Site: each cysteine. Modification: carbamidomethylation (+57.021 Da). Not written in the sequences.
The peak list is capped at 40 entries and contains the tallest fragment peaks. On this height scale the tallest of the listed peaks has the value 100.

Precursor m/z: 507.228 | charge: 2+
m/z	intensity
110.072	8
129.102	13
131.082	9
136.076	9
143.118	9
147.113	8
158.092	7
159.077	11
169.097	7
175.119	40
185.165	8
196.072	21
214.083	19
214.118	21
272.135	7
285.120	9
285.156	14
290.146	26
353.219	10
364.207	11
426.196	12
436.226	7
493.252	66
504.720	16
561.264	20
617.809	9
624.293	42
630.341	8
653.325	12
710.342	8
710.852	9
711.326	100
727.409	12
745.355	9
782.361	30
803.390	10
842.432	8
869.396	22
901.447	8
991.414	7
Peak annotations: 711.326 [y6], 493.252 [y4], 624.293 [y5], 175.119 [y1], 782.361 [y7], 869.396 [y8], 214.083 [b3-H2O], 426.196 [y8-H2O(2+)], 159.077 [internal-SA], 285.120 [b4-H2O], 131.082 [internal-SA-CO], 436.226 [y3], 272.135 [y2-NH3], 158.092 [y1-NH3]
Top candidate: GSSASMGFNR (prob. 99%)
Modified residues: none
Elemental formula: C40H64N14O15S
Calculated mass: 1012.4396 Da
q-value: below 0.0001
Order not fixed by the main ion series: G1-S2, F8-N9

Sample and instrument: The material is from Moorella thermoacetica ATCC 39073. Recorded for this sample: strain: ATCC 39073. The protease used was trypsin. Instrument = Orbitrap Fusion Lumos; fragmentation = HCD.